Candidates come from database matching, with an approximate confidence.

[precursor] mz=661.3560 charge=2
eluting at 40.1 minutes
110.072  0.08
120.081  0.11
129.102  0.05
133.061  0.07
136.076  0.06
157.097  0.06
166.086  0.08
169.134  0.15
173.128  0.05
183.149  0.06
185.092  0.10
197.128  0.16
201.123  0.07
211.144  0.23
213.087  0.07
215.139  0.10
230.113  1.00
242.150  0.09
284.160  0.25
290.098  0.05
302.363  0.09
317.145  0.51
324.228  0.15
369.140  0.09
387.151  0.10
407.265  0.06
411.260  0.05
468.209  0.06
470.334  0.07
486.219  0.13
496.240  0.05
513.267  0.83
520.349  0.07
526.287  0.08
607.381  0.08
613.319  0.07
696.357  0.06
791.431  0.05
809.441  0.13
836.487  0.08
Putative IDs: {"SDSPVPLIPVSPN": 0.99}
Mods: none | Cleavages seen: 8 of 12 | Observed mass: 1320.697 Da | Termini: one end was not made by the enzyme
Peak labels:
y1: 133.061
SP-CO internal: 157.097
PV-CO internal: 169.134
PL-CO internal: 183.149
SP internal: 185.092
PV internal: 197.128
PL internal: 211.144
y2-NH3: 213.087
y2: 230.113
SPV internal: 284.160
b3: 290.098
y3: 317.145
PLI internal: 324.228
b4-H2O: 369.140
b4: 387.151
PVPL internal: 407.265
b5-H2O: 468.209
b5: 486.219
y5-NH3: 496.240
y5: 513.267
PVPLI internal: 520.349
PLIPVS internal: 607.381
b7: 696.357
b8-H2O: 791.431
b8: 809.441
y8: 836.487

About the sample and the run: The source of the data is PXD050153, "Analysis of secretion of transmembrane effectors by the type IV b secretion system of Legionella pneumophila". Sample source (organism): Legionella pneumophila. Peptides were produced with trypsin as the protease. Fragmentation by HCD; spectra measured on Q Exactive.